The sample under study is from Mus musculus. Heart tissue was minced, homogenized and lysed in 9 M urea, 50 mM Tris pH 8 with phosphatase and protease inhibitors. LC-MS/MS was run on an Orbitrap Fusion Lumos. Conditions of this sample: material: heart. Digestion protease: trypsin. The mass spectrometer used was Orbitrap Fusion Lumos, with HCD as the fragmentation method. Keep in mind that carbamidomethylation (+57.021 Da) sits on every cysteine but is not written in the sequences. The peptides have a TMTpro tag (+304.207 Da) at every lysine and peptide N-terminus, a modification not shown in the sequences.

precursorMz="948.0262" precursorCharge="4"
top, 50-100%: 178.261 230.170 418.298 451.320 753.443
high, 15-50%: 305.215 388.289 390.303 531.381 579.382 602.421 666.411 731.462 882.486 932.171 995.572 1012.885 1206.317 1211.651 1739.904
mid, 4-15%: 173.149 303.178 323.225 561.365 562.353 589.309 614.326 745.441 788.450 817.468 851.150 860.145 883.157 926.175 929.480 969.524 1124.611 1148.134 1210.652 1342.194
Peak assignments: y1 = 451.320 | b1 = 418.298 | y4 = 753.443 | intact tag = 305.215 | y5 = 882.486 | y3 = 666.411 | y2 = 579.382 | b15^3 = 932.171 | b2 = 531.381 | b4 = 731.462 | b3 = 602.421 | b17^3 = 1012.885 | y8 = 1211.651 | y6 = 995.572 | a1 = 390.303 | b13^3 = 860.145 | b12^3 = 817.468 | b11^3 = 788.450 | y2-H2O = 561.365 | y2-NH3 = 562.353 | y7 = 1124.611 | b10^3 = 745.441
Candidate: ILAEW(+31.99)KQKYEESQSELESSQK (confidence 80%)